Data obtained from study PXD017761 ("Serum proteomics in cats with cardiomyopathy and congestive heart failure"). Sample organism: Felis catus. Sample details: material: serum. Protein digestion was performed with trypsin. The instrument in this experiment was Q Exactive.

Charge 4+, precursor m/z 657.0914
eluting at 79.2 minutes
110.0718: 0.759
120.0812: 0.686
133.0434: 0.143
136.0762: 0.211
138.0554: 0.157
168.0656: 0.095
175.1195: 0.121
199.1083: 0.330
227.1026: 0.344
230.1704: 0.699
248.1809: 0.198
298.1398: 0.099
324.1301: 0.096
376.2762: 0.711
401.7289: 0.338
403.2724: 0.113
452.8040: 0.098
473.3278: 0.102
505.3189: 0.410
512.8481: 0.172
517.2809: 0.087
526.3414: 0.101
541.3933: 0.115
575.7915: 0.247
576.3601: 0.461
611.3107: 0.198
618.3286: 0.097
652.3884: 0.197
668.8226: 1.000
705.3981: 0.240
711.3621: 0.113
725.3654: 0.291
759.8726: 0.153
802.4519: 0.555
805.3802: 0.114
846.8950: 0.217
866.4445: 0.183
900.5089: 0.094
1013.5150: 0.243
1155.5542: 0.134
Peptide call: [+229.1629]-SAETFTFHADLC[+57.0215]TLPEAEK[+229.1629]
Estimated confidence: very high
Also possible: -
Modifications: a TMT 6/10/11-plex tag on the N-terminus, carbamidomethylation on C12 and a TMT 6/10/11-plex tag on K19 | Formula: C111[13C]8H183N25[15N]2O37S | Calculated monoisotopic mass: 2624.3198 Da | From protein: Albumin (ALB, P49064) | Measured neutral mass: 2624.336 Da | Cleavage: one end was not made by the enzyme
Marked peaks:
110.0718: 0.759 <immonium H>
120.0812: 0.686 <immonium F>
133.0434: 0.143 <immonium C(cam)>
136.0762: 0.211 <?>
138.0554: 0.157 <?>
168.0656: 0.095 <?>
175.1195: 0.121 <?>
199.1083: 0.330 <internal PE-CO>
227.1026: 0.344 <internal PE>
230.1704: 0.699 <cleaved tag>
248.1809: 0.198 <?>
298.1398: 0.099 <internal PEA>
324.1301: 0.096 <internal HAD>
376.2762: 0.711 <y1+>
401.7289: 0.338 <y5++>
403.2724: 0.113 <?>
452.8040: 0.098 <?>
473.3278: 0.102 <?>
505.3189: 0.410 <y2+>
512.8481: 0.172 <?>
517.2809: 0.087 <b3+>
526.3414: 0.101 <?>
541.3933: 0.115 <?>
575.7915: 0.247 <b8++>
576.3601: 0.461 <y3+>
611.3107: 0.198 <b9++>
618.3286: 0.097 <b4+>
652.3884: 0.197 <?>
668.8226: 1.000 <b10++>
705.3981: 0.240 <y4+>
711.3621: 0.113 <?>
725.3654: 0.291 <b11++>
759.8726: 0.153 <?>
802.4519: 0.555 <y5+>
805.3802: 0.114 <b12++>
846.8950: 0.217 <b13-H2O++>
866.4445: 0.183 <b6+>
900.5089: 0.094 <?>
1013.5150: 0.243 <b7+>
1155.5542: 0.134 <?>